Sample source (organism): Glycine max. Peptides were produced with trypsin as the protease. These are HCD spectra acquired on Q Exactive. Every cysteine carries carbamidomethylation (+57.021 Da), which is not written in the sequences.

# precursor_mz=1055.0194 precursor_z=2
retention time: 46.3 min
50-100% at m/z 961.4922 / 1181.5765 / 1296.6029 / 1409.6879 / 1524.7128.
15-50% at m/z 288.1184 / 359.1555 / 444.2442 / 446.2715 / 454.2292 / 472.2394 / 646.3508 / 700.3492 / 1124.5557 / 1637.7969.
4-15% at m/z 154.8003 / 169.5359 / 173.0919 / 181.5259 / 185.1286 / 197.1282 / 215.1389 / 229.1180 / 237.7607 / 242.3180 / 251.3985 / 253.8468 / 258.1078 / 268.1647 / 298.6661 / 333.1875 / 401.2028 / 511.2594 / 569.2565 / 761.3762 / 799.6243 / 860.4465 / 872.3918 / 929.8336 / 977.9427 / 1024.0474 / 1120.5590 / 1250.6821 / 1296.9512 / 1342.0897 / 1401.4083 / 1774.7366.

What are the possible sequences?
  ITADALDLDGYTVDEALASR - secure

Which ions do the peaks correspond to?
173.0919 -> internal TA, 185.1286 -> internal AL, 197.1282 -> b2-18, 215.1389 -> b2, 229.1180 -> internal LD, 258.1078 -> internal ADA, 268.1647 -> b3-18, 288.1184 -> internal TAD, 333.1875 -> y3, 359.1555 -> internal TADA, 401.2028 -> b4, 444.2442 -> a5, 446.2715 -> y4, 454.2292 -> b5-18, 472.2394 -> b5, 646.3508 -> y6, 700.3492 -> b7, 761.3762 -> y7, 860.4465 -> y8, 961.4922 -> y9, 1124.5557 -> y10, 1181.5765 -> y11, 1296.6029 -> y12, 1409.6879 -> y13, 1524.7128 -> y14, 1637.7969 -> y15